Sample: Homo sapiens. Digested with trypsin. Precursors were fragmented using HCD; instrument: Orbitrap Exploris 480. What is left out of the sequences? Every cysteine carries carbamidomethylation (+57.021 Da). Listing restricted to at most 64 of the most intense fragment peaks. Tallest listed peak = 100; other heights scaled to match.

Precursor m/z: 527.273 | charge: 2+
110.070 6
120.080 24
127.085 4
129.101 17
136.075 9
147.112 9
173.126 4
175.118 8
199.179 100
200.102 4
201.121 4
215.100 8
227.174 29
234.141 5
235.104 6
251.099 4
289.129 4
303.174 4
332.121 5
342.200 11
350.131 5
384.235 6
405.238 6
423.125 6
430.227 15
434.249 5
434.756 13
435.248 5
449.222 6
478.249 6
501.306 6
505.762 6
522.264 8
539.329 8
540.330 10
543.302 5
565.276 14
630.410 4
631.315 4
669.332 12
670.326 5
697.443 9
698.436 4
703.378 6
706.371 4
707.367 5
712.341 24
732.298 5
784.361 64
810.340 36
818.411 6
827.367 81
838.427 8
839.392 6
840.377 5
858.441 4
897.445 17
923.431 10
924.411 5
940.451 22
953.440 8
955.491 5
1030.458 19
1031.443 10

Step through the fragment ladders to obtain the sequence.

With a charge of 2+, the precursor at m/z 527.273 amounts to 1052.531 Da as a neutral molecule.

y ions in order from the C-terminus, measured from water plus a proton (19.018):
y1 147.112: +128.094 = K
y2 234.141: +87.029 = S
y3 405.238: +171.097 = K(+43.01)
y4 565.276: +160.038 = C(+57.02)
y5 712.341: +147.065 = F
y6 827.367: +115.026 = D
y7 940.451: +113.084 = L/I
The last y ion falls 113.09 short of MH+, which corresponds to L/I

We read the b series from the N-terminus, starting from a proton (1.007):
b2 227.174: +226.167 = a gap consistent with L/I + L/I
b3 342.200: +115.026 = D

This spectrum was matched to LLDFCK[Carbamyl]SK, which has a computed mass of 1052.532 Da. Note that the steps do not separate L from I.

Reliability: 90%
Peak identities: 199.179 -> a2+; 827.367 -> y6+; 810.340 -> y6-NH3+; 227.174 -> b2+; 120.080 -> imm F; 712.341 -> y5+; 940.451 -> y7+; 129.101 -> y1-H2O+; 565.276 -> y4+; 342.200 -> b3+; 923.431 -> y7-NH3+; 147.112 -> y1+; 405.238 -> y3+; 234.141 -> y2+